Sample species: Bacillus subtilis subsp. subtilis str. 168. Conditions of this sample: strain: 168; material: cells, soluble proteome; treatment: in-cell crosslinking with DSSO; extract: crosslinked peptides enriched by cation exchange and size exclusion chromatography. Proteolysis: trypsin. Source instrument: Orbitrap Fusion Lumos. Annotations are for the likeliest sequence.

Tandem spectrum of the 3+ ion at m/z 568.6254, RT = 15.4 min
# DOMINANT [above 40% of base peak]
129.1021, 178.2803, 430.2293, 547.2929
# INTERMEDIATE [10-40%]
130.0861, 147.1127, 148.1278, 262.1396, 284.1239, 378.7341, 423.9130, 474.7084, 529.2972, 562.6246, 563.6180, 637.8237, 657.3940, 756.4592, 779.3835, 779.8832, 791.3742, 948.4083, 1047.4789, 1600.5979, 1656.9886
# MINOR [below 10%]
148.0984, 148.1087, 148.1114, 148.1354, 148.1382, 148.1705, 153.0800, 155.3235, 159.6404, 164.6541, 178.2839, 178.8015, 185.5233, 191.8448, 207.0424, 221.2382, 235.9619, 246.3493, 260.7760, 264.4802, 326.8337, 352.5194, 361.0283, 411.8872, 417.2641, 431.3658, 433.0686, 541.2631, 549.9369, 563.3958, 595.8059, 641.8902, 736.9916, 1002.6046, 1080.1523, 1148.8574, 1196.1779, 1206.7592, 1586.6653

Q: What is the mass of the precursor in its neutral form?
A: The neutral mass is 1702.854 Da, from (m/z − 1.00728) × 3.

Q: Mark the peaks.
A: y1-H2O at 129.1021, y1-NH3 at 130.0861, y1 at 147.1127, y2 at 262.1396, internal PAD at 284.1239, y7++ at 378.7341, y4 at 430.2293, b8++ at 474.7084, y5 at 529.2972, prec-CH4SO+++ at 547.2929, prec-H2O+++ at 562.6246, y11++ at 595.8059, b11++ at 637.8237, y6 at 657.3940, y7 at 756.4592, b14++ at 779.3835, b14++ isotope at 779.8832, b8 at 948.4083, b9 at 1047.4789

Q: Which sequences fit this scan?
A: IERDTM[+15.9949]GEVKVPADK
Confidence: almost certain, 99%

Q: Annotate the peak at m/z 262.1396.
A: The peak at m/z 262.1396 is the ion y2, which here means the last 2 residues (DK), charge 1+.